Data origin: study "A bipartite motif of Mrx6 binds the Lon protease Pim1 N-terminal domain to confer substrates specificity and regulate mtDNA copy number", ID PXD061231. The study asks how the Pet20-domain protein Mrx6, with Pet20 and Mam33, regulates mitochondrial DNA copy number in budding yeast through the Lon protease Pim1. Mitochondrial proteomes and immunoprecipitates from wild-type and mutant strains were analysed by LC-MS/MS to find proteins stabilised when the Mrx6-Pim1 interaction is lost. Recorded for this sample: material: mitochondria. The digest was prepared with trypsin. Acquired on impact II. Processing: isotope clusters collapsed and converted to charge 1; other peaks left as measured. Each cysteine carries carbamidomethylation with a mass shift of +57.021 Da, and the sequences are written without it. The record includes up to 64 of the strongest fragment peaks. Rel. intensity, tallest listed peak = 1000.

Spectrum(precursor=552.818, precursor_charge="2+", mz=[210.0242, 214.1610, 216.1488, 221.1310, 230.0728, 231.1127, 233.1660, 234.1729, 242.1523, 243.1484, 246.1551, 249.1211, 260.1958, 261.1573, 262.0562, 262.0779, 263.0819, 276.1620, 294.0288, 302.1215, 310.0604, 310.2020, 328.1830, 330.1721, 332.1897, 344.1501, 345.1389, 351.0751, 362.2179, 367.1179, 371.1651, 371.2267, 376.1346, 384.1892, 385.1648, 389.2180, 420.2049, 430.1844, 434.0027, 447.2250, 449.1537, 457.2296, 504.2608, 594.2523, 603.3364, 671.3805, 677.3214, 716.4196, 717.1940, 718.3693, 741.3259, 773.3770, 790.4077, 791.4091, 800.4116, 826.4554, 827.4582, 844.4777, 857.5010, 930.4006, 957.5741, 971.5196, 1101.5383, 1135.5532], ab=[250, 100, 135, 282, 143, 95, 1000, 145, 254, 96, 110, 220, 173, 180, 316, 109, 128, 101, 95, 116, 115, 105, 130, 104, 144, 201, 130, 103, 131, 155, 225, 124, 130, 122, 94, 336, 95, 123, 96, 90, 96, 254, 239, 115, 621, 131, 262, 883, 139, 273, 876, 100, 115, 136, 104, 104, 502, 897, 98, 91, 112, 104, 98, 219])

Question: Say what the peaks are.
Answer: y2 260.1958 | y4 504.2608 | y5 603.3364 | y6 716.4196 | y7 844.4777 | y8 957.5741 | b2 261.1573 | b3 389.2180 | y3-18 371.2267 | y7-18 826.4554 | y7-17 827.4582 | b2-18 243.1484 | a2 233.1660 | internal IVDE 457.2296

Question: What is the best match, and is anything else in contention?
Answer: FLQIVDELK
Confidence: 99%

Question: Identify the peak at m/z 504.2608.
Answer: m/z 504.2608 represents y4, namely the last 4 residues (DELK), charge 1+.

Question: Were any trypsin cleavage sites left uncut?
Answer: No missed sites.

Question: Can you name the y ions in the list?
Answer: y2, y4, y5, y6, y7 and y8.

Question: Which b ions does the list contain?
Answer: b2 and b3.